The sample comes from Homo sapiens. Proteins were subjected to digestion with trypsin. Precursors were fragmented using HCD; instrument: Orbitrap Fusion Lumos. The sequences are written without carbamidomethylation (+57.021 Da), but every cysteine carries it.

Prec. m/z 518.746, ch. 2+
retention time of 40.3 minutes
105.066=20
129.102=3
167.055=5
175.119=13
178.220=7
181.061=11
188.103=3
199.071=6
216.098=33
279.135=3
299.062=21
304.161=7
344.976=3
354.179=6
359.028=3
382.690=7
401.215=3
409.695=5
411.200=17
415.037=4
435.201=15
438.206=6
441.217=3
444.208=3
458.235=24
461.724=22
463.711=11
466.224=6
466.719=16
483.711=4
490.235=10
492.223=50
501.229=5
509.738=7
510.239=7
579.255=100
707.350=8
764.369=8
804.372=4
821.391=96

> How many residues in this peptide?
The peptide is 8 residues long.

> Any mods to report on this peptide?
Yes: a diglycine remnant of ubiquitin on K3.

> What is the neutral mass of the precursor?
It is 1035.477 Da, since (m/z − 1.00728) × 2 gives that value.

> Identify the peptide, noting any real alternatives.
SQK(gg)SGMER
Chance of being right: 99%

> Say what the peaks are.
579.26 -> y5, 821.39 -> y6, 492.22 -> y4, 216.10 -> b2, 458.24 -> b3, 411.20 -> y6^2+, 466.72 -> y7-NH3^2+, 435.20 -> y3, 175.12 -> y1, 304.16 -> y2, 510.24 -> prec-H2O^2+ M+1, 509.74 -> prec-H2O^2+, 466.22 -> y7-H2O^2+, 199.07 -> b2-NH3, 804.37 -> y6-NH3, 188.10 -> a2

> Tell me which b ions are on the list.
b2 and b3.